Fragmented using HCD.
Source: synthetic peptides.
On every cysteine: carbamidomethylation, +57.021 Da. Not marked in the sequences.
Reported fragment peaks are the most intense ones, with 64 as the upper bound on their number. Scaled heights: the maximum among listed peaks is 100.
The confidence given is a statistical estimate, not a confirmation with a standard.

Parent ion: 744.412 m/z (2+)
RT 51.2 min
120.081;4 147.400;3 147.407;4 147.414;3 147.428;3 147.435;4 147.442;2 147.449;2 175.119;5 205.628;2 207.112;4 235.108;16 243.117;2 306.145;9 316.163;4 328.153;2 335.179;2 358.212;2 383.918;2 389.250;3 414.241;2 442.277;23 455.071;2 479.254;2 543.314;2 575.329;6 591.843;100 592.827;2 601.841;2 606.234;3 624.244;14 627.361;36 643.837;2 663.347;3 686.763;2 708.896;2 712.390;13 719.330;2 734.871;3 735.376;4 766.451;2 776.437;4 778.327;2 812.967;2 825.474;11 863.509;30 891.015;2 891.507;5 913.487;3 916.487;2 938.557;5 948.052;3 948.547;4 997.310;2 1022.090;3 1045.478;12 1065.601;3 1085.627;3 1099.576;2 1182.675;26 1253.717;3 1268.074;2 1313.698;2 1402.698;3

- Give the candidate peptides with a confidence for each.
  AYAPFLLHWITR [99%]

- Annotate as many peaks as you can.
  {"y1": 175.119, "y3": 389.250, "y4": 575.329, "y5": 712.390, "y6": 825.474, "y7": 938.557, "y8": 1085.627, "y8++": 543.314, "y9": 1182.675, "y9++": 591.843, "y10": 1253.717, "y10++": 627.361, "y11++": 708.896, "b2": 235.108, "b3": 306.145, "b6": 663.347, "b7": 776.437, "b8": 913.487, "b9": 1099.576, "b11": 1313.698, "a2": 207.112, "int. APF": 316.163, "int. PFL": 358.212, "immonium F": 120.081}

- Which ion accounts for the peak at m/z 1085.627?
  m/z 1085.627: y8, the last 8 residues (FLLHWITR), charge 1+.

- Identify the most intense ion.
  Peak at m/z 591.843, assigned y9++: the last 9 residues (PFLLHWITR), charge 2+.